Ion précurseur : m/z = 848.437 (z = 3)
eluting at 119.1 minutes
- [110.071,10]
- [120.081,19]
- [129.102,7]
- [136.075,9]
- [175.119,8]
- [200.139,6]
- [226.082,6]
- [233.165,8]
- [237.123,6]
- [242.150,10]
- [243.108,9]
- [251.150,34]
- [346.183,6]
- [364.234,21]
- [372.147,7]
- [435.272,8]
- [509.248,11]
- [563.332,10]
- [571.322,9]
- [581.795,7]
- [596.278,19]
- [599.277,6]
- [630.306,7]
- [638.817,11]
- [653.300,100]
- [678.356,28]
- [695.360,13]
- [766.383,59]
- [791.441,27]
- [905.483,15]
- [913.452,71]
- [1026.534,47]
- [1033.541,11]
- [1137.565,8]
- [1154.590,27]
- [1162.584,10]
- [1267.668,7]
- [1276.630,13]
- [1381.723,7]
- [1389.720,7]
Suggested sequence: LHIAQDINQENLQLFLGSYNGR (very high)
Mods: none; Intensity explained: 92%; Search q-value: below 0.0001; Protein match: Protein NDRG3 (Ndrg3, Q9QYF9); Residues: 211-232; Neutral mass: 2542.289 Da
Annotated peaks:
| m/z | ion |
|---|---|
| 653.300 | y6 |
| 913.452 | y8 |
| 766.383 | y7 |
| 1026.534 | y9 |
| 251.150 | b2 |
| 678.356 | b6 |
| 1154.590 | y10 |
| 791.441 | b7 |
| 364.234 | b3 |
| 120.081 | imm. F |
| 596.278 | y5 |
| 905.483 | b8 |
| 1276.630 | b11 |
| 695.360 | b12^2 |
| 1033.541 | b9 |
| 509.248 | y4 |
| 638.817 | b11^2 |
| 1162.584 | b10 |
| 563.332 | b5 |
| 110.071 | imm. H |
| 242.150 | int(LQ) |
| 136.075 | imm. Y |
| 243.108 | int(NQ) |
| 175.119 | y1 |
| 1137.565 | y10-NH3 |
| 435.272 | b4 |
| 1389.720 | b12 |
| 1267.668 | y11 |
| 581.795 | b10^2 |
| 630.306 | b11-NH3^2 |
| 1381.723 | y12 |
| 346.183 | y3 |

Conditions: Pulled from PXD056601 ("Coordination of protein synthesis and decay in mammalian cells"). Biological source: Mus musculus. Digest: trypsin. The mass spectrometer used was Orbitrap Exploris 480, with HCD as the fragmentation method.